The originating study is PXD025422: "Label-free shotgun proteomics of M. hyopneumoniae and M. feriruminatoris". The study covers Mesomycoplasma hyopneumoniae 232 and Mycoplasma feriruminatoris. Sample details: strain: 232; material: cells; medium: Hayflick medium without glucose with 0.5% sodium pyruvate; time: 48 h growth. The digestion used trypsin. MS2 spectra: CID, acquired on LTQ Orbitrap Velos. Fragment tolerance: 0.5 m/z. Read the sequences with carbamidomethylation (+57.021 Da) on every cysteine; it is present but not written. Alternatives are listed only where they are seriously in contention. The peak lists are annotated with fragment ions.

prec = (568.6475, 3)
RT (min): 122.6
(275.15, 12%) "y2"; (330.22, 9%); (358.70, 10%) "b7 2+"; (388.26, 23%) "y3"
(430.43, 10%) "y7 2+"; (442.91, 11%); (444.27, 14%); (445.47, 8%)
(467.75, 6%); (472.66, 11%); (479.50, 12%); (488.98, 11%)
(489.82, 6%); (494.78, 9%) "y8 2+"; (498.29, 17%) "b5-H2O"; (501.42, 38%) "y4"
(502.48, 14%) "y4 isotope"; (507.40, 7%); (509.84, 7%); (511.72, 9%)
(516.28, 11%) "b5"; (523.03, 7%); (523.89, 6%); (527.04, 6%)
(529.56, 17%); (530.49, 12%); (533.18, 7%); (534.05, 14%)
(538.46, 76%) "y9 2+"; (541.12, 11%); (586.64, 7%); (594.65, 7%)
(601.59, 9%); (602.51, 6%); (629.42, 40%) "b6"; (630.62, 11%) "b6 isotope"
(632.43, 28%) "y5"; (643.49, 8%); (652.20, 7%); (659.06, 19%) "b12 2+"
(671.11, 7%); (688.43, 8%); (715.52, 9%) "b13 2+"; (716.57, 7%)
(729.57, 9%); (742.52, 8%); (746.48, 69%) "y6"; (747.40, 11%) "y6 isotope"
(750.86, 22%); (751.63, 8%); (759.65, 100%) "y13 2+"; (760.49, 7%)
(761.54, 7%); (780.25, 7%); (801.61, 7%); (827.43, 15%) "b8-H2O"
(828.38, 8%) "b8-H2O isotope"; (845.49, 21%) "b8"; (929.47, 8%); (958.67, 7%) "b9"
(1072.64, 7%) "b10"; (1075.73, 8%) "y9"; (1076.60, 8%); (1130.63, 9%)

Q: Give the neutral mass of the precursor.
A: It is 1702.921 Da, since (m/z − 1.00728) × 3 gives that value.

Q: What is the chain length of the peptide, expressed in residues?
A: Residues: 15.

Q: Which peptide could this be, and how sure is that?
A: SVSELISEINMLIQK
Confidence: 0.99

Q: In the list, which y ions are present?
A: y2, y3, y4, y5, y6, y7, y8, y9 and y13.

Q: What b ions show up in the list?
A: b5, b6, b7, b8, b9, b10, b12 and b13.